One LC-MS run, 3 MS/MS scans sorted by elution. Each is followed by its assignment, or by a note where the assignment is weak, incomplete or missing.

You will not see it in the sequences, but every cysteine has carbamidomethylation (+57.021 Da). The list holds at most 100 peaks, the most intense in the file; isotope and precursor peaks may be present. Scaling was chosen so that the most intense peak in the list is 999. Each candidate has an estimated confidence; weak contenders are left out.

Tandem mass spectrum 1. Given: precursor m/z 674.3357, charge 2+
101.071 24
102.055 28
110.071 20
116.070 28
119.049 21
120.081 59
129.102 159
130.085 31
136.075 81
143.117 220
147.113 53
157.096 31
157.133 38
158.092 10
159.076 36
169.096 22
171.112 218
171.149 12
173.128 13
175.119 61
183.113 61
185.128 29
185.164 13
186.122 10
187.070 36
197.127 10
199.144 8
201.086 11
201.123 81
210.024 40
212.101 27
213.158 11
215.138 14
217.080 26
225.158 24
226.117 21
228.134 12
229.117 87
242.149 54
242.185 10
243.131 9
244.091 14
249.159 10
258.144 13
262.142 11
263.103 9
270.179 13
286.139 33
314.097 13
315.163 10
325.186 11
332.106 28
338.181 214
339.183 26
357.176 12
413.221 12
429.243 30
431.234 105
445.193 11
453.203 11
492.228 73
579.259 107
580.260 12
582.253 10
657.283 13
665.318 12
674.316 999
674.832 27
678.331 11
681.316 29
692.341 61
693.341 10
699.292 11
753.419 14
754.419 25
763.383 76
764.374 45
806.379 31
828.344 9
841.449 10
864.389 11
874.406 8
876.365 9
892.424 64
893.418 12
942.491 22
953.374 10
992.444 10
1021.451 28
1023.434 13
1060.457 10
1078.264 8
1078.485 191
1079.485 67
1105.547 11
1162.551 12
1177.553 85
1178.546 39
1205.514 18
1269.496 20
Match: AVVGEEALSSE[+14.0157]DK (80%); AVVGEEALSSED[+14.0157]K (5%)
Protein's organism: Dictyostelium discoideum
Peaks accounted for (best match):
mz,ion
102.055,immonium E
129.102,y1-H2O
130.085,y1-NH3
143.117,a2
147.113,y1
171.112,b2
242.185,a3
262.142,y2
270.179,b3
286.139,internal VGE
492.228,y4
579.259,y5
580.260,y5 iso1
665.318,prec-H2O^2
692.341,y6
693.341,y6 iso1
763.383,y7
874.406,y8-H2O
892.424,y8
1021.451,y9
1078.485,y10
1079.485,y10 iso1
1177.553,y11
1178.546,y11 iso1

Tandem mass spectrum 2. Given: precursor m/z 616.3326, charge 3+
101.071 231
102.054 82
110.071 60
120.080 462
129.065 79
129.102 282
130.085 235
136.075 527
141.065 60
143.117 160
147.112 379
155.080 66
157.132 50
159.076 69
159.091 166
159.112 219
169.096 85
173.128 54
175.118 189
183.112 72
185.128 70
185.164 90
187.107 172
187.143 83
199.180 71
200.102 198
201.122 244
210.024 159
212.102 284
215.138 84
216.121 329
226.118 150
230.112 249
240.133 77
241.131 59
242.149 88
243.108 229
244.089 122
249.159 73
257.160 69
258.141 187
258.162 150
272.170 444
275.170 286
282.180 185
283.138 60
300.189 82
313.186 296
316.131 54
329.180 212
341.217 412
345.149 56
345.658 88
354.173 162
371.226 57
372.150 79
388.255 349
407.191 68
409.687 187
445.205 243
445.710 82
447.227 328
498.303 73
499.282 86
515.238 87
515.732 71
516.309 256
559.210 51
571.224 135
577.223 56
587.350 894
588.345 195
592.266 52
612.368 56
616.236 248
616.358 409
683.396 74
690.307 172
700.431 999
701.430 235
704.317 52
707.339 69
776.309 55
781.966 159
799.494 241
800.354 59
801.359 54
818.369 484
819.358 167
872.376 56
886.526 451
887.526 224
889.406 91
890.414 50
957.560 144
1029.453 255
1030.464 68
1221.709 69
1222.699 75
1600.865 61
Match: ISVM[+15.9949]GGEQAASVLAQIQK isolated at M+1 (99%)
Calculated mass: 1844.9666 Da
Matched intensity: 59%
Protein's organism: Dictyostelium discoideum
Peaks accounted for:
mz,ion
101.071,immonium Q
102.054,immonium E
129.102,y1-H2O
130.085,y1-NH3
141.065,internal AS-H2O
147.112,y1
157.132,internal LA-CO
159.076,internal AS
159.112,internal SV-CO
169.096,internal SV-H2O
173.128,a2
183.112,b2-H2O
185.128,internal LA
187.107,internal SV
200.102,internal QA
201.122,b2
212.102,internal AAS-H2O
230.112,internal AAS
242.149,internal QI
244.089,internal GGE
257.160,y2-H2O
258.141,y2-NH3
275.170,y2
282.180,b3-H2O
300.189,b3
313.186,internal LAQ
329.180,internal AASV
371.226,y3-NH3
372.150,internal GGEQ
388.255,y3
447.227,b4
498.303,y4-H2O
499.282,y4-NH3
516.309,y4
587.350,y5
683.396,y6-NH3
690.307,b7
700.431,y6
701.430,y6 iso1
799.494,y7
800.354,b8-H2O
801.359,b8-H2O iso1
818.369,b8
872.376,b9-NH3
886.526,y8
887.526,y8 iso1
889.406,b9
890.414,b9 iso1
957.560,y9
1029.453,b11-H2O
1030.464,b11-H2O iso1

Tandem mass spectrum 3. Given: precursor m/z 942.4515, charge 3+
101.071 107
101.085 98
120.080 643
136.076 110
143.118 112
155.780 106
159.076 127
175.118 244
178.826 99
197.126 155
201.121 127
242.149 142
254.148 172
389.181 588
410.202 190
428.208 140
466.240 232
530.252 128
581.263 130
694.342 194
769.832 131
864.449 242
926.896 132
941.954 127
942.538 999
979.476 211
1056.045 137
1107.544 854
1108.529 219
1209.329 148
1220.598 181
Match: ISASSIFFESM[+15.9949]PYQIGADGLIDYQR isolated at M+1 (65%); ISASSIFFESM[+15.9949]PYQ[+0.9840]IGADGLIDYQR (25%)
Protein's organism: Dictyostelium discoideum
Peaks accounted for (best match):
mz,ion
101.071,immonium Q
120.080,immonium F
136.076,immonium Y
159.076,internal SA
175.118,y1
201.121,b2
242.149,internal QI
254.148,b3-H2O
389.181,internal PYQ
428.208,b5-H2O
466.240,y3
581.263,y4
694.342,y5
864.449,y7
979.476,y8
1107.544,y10

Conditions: Organisms in this study: Dictyostelium discoideum and Salmonella enterica subsp. enterica serovar Typhimurium str. 14028S. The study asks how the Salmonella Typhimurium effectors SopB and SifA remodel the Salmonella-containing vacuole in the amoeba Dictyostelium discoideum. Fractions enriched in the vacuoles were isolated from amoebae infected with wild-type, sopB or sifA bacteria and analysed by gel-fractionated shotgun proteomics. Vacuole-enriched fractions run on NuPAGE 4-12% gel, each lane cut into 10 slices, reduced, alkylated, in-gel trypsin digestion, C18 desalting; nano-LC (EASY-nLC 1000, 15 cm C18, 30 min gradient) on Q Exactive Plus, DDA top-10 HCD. Conditions of this sample: fraction: gel slice 5. For digestion, trypsin was used. Tandem mass spectra were obtained by HCD.